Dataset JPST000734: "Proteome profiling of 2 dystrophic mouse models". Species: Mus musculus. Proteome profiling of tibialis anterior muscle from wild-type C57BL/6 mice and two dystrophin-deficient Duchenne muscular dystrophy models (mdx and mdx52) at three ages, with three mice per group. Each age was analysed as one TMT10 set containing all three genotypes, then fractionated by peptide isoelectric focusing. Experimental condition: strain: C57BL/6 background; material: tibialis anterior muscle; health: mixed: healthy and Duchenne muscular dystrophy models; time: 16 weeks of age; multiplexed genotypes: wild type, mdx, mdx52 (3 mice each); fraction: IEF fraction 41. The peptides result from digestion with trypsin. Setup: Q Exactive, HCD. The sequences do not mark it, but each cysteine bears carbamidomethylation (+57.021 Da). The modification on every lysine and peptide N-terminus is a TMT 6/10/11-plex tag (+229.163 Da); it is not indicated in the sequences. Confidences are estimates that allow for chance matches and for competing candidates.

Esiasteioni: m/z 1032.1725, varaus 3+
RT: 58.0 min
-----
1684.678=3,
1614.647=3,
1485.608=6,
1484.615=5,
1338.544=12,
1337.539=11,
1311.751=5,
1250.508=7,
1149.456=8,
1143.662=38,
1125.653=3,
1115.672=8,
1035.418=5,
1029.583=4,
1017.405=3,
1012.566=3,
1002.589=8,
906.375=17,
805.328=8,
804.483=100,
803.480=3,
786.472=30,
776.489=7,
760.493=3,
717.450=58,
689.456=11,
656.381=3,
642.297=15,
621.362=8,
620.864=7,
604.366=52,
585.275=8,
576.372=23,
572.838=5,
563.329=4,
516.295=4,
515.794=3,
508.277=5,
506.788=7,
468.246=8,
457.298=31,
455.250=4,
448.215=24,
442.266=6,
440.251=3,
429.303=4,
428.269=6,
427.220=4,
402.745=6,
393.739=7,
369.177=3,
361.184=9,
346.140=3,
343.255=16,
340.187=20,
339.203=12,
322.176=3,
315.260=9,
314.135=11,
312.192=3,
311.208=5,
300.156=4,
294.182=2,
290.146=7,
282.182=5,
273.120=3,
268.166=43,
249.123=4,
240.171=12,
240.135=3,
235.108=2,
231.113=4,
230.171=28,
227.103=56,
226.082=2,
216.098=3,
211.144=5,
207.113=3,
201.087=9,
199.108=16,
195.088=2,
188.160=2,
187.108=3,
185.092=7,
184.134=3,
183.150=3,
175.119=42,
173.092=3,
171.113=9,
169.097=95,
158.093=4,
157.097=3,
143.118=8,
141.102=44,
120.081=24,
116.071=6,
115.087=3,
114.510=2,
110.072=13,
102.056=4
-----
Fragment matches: 102.056 imm. E; 110.072 imm. H; 120.081 imm. F; 141.102 int PA-28; 143.118 int AV-28; 157.097 int SP-28; 158.093 y1-17; 169.097 int PA; 171.113 int AV; 173.092 int AE-28; 175.119 y1; 183.150 int LP-28; 185.092 int SP; 195.088 int GH; 199.108 int PE-28; 201.087 int AE; 207.113 int FS-28; 211.144 int LP; 216.098 y4-17^2; 227.103 int PE; 230.171 cleaved tag; 235.108 int FS; 268.166 int PAV; 273.120 y2-17; 282.182 int LPA; 290.146 y2; 300.156 int VAE; 314.135 int SPE; 315.260 a1; 322.176 int PEL-18; 339.203 int PAVA; 340.187 int PEL; 343.255 b1; 361.184 y3; 427.220 int LSPE; 429.303 a2; 448.215 y4; 457.298 b2; 468.246 int PAVAE; 508.277 int PELPA; 576.372 a3; 585.275 y5; 604.366 b3; 642.297 y6; 689.456 a4; 717.450 b4; 776.489 a5; 786.472 b5-18; 804.483 b5; 805.328 y7; 906.375 y8; 1012.566 b7-18; 1017.405 y9-18; 1035.418 y9; 1115.672 a8; 1125.653 b8-18; 1143.662 b8; 1149.456 y10; 1250.508 y11; 1311.751 b10; 1337.539 y12; 1338.544 y12 M+1; 1484.615 y13; 1485.608 y13 M+1; 1684.678 y15
Sequence: LNFLSPELPAVAEFSTNETM[+31.9898]GHSADR
Assignment confidence: good, 90%
Chemical formula: C131[13C]4H209N34[15N]O46S | Precursor mass error: +1.3 ppm | Bonds covered: 21 of 25 | Source protein: Trifunctional enzyme subunit beta, mitochondrial (Hadhb, Q99JY0) | Location: 205-230 | Taxon: Mus musculus | Precursor neutral mass: 3093.496 Da | Order not fixed by the main ion series: P6-L8, P9-A10, A12-E13